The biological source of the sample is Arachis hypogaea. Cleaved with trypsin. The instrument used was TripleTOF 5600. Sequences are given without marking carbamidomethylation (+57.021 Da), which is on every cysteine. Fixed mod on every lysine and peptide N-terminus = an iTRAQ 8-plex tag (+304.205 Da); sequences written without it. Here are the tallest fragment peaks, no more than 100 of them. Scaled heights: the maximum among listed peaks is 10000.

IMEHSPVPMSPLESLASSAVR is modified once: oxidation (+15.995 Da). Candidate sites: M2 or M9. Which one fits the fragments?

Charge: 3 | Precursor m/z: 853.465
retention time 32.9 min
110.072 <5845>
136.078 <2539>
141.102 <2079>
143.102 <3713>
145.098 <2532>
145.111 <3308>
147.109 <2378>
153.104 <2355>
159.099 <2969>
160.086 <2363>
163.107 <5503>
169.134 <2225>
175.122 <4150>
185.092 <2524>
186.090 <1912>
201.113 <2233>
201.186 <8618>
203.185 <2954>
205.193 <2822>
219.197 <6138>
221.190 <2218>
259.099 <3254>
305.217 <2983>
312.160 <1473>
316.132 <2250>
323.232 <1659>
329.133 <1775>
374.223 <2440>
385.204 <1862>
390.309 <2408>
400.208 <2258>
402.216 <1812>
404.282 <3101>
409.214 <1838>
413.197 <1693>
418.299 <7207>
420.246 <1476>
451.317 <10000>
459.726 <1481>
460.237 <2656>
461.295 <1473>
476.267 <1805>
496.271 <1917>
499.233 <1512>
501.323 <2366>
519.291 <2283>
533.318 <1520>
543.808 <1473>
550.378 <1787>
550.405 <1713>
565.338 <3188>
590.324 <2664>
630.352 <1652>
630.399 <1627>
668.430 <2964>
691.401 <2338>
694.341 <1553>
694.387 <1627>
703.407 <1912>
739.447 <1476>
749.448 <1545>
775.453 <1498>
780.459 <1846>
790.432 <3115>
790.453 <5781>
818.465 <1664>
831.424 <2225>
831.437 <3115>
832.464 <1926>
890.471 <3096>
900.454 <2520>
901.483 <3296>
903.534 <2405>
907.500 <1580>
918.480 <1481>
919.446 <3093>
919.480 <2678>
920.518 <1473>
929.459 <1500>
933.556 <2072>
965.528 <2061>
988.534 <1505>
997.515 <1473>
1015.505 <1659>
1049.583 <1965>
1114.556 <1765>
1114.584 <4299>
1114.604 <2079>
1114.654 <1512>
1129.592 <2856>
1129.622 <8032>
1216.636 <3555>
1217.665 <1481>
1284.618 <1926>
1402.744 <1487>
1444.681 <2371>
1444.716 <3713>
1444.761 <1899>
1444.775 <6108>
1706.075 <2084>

IM[Oxidation]EHSPVPMSPLESLASSAVR, modified at M2. A modification at M2 accounts for b2 at 565.338, b4 at 831.437 and b7 at 1114.584, whereas one at M9 does not.

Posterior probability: 0.99
What each peak is: 110.072: Imm-H; 175.122: y1; 316.132: internal PMS; 390.309: a1; 418.299: b1; 460.237: y9^2+; 519.291: y5; 565.338: b2; 590.324: y6; 694.387: b3; 703.407: y7; 790.432: y8; 831.437: b4; 890.471: a5; 900.454: b5-H2O; 901.483: y9-H2O; 918.480: b5; 919.446: b14-H2O^2+; 919.480: y9; 997.515: y19^2+; 1015.505: b6; 1114.584: b7; 1129.622: y11; 1216.636: y12; 1444.761: y14